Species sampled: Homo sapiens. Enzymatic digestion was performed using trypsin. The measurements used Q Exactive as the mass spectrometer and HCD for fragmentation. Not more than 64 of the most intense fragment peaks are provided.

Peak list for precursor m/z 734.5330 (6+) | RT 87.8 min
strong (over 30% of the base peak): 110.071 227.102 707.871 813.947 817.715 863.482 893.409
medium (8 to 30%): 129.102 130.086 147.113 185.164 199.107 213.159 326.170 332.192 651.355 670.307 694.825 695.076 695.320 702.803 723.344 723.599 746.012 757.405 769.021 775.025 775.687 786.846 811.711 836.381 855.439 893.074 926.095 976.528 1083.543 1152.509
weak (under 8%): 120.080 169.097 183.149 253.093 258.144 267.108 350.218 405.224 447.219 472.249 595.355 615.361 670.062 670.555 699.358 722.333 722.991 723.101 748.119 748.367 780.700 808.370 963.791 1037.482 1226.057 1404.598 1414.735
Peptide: RTFPLC[Carbamidomethyl]FDDHDPAVIHENASQPEVLVPIRLDMEIDGQK
Estimated confidence: 0.90
Other candidates: n/a
Mods: carbamidomethylation on C6; Molecular formula: C193H301N53O61S2; Precursor mass error: +0.5 ppm; Share of listed intensity explained: 81%; Protein: SWI/SNF-related matrix-associated actin-dependent regulator of chromatin subfamily B member 1 (SMARCB1, Q12824); Position in protein: 162-199; Species: Homo sapiens
Annotated peaks:
  147.113 y1 +K
  332.192 y3 +GQ
  447.219 y4 +D
  1414.735 y12
  707.871 y12(2+)
  472.249 y12(3+)
  757.405 y13(2+) +V
  813.947 y14(2+) +L
  863.482 y15(2+) +V
  976.528 y17(2+) +PE
  651.355 y17(3+)
  405.224 b3 +RTF
  615.361 b5 +PL
  1037.482 b8 +C[Carbamidomethyl]FD
  1152.509 b9 +D
  1404.598 b11 +HD
  702.803 b11(2+)
  786.846 b13(2+) +PA
  836.381 b14(2+) +V
  722.333 b18(3+)
  746.012 b19(3+) +A
  775.025 b20(3+) +S
  1226.057 b21(2+) +Q
  817.715 b21(3+)
  893.074 b23(3+) +PE
  926.095 b24(3+) +V
  963.791 b25(3+) +L
  129.102 y1-18
  130.086 y1-17
  258.144 y2-17
  699.358 y12-17(2+)
  169.097 internal PA
  185.164 internal VI-28
  199.107 internal PE-28
  213.159 internal VI
  227.102 internal PE
  253.093 internal DH
  267.108 internal HE
  326.170 internal PEV
  350.218 internal VIH
  595.355 internal PIRLD
  110.071 H immonium
  120.080 F immonium
  893.409 b23(3+) isotope